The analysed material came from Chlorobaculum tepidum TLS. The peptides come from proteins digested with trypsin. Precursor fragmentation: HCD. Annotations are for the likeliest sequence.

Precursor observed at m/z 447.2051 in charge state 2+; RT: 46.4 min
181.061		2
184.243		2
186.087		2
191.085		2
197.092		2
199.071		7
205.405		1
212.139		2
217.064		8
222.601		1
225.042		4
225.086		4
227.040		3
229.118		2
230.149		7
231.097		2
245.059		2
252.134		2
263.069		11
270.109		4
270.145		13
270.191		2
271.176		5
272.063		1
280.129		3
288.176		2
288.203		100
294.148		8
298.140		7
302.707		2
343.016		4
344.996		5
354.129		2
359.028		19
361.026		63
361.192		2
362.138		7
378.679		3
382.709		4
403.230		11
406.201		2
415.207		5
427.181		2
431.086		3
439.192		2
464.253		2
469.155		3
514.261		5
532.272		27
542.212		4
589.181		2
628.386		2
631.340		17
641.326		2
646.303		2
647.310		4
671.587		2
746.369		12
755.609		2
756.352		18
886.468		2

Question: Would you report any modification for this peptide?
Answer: Yes, modified as follows: oxidation on M1.

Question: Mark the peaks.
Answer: 288.203 = y2 +IR, 403.230 = y3 +D, 532.272 = y4 +E, 631.340 = y5 +V, 746.369 = y6 +D, 263.069 = b2 +M[Oxidation]D, 362.138 = b3 +V, 270.191 = y2-H2O, 271.176 = y2-NH3, 514.261 = y4-H2O, 199.071 = b2-CH4SO, 245.059 = b2-H2O, 298.140 = b3-CH4SO, 427.181 = b4-CH4SO, 542.212 = b5-CH4SO, 415.207 = precursor-CH4SO^2+, 229.118 = int(VE)

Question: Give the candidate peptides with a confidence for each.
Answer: M[Oxidation]DVEDIR
Confidence: 0.99

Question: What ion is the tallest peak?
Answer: Ion: y2. m/z: 288.203. Corresponds to the last 2 residues (IR), charge 1+.

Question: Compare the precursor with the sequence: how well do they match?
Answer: We calculate m/z 447.2053, so the error is -0.4 ppm.

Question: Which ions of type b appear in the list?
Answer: b2 and b3.

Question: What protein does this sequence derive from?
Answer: Endonuclease III (nth, Q8KBS3), residues 70 to 76.